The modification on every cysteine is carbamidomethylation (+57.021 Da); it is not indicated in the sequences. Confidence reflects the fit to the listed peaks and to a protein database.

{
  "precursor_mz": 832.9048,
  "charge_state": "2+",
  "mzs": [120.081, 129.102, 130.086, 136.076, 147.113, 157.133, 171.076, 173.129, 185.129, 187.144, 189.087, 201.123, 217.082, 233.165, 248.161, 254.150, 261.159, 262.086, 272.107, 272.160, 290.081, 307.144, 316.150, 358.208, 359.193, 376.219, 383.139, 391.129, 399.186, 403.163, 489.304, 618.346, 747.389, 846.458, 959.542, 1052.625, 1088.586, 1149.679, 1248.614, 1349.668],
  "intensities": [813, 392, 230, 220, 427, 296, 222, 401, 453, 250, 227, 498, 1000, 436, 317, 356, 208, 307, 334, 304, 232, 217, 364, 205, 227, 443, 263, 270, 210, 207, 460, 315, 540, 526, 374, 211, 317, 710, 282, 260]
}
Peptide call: TDVTCELVEELQTK - confident, 99%
PTMs: only the fixed ones
Chemical formula: C69H117N17O28S
Neutral mass: 1663.795 Da
Fragment assignments:
129.102,y1-H2O
130.086,y1-NH3
147.113,y1
173.129,int(VT-CO)
189.087,a2
201.123,int(VT)
217.082,b2
248.161,y2
262.086,int(TC)
290.081,int(CE)
316.150,b3
358.208,y3-H2O
359.193,y3-NH3
376.219,y3
391.129,int(TCE)
399.186,b4-H2O
403.163,int(CEL)
489.304,y4
618.346,y5
747.389,y6
846.458,y7
959.542,y8
1088.586,y9
1248.614,y10
1349.668,y11

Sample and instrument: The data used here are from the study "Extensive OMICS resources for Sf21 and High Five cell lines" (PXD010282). Species in the dataset: Spodoptera frugiperda and Trichoplusia ni. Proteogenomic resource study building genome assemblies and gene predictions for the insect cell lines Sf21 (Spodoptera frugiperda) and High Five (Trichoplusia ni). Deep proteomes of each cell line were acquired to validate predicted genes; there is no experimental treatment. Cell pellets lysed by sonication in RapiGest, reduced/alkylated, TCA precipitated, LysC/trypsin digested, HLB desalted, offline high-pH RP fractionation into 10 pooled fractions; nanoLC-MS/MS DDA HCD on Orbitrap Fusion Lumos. The sample: strain: Sf21; material: cells; extract: tryptic peptides, high pH reversed-phase prefractionated; method: MaxQuant Andromeda peak list, HCD FTMS. The digestion used trypsin. Fragments with a clear isotope pattern were recalculated as singly charged ions.